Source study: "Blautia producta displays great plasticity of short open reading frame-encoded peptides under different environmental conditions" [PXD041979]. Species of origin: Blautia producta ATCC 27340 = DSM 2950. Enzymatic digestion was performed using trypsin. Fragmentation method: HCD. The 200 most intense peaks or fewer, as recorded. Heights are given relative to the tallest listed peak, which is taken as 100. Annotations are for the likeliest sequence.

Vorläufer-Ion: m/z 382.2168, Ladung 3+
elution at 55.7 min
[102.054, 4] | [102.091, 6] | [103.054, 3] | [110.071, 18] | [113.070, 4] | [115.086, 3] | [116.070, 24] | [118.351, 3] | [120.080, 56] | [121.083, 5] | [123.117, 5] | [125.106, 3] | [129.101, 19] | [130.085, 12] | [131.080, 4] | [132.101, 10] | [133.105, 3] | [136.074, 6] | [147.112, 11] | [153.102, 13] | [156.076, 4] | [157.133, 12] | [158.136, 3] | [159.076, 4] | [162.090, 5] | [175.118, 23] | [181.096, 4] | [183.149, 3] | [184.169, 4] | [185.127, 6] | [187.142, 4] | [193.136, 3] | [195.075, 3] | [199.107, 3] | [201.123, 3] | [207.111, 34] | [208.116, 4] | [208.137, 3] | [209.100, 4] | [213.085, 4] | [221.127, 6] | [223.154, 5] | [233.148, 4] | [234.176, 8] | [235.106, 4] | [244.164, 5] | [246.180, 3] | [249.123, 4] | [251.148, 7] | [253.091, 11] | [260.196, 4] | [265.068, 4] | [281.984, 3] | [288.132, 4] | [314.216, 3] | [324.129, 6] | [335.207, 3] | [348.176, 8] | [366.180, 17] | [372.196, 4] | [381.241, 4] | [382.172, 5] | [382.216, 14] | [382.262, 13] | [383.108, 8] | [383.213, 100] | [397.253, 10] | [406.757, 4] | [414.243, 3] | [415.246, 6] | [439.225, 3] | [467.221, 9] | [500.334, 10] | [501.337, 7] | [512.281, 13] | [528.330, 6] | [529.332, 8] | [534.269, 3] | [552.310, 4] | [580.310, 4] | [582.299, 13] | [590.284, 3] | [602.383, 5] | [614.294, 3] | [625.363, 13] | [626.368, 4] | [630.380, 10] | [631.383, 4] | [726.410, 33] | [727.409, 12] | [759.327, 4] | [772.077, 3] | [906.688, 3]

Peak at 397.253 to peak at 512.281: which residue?
The separation is 115.028, consistent with aspartate (D) at residue mass 115.027.

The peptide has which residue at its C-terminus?
Residue: lysine (K).

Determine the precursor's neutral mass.
1143.629 Da, obtained as 3 × (m/z − 1.00728).

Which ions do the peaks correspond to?
  147.112 y1 +K
  260.196 y2 +I
  397.253 y3 +H
  512.281 y4 +D
  625.363 y5 +I
  726.410 y6 +T
  185.127 b2 +IA
  129.101 y1-H2O
  130.085 y1-NH3
  157.133 a2
  244.164 a3
  382.216 parent 3+
  467.221 internal TIDH
  110.071 imm. H
  120.080 imm. F
  121.083 imm. F isotope
  158.136 a2 isotope
  626.368 y5 isotope
  727.409 y6 isotope

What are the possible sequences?
IASFTIDHIK (confidence 99%)

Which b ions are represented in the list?
b2.

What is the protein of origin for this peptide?
S-ribosylhomocysteine lyase (luxS, A0ABX6JGU2), residues 4 to 13.

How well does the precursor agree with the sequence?
That is an error of -0.2 ppm, since the calculated m/z is 382.2169.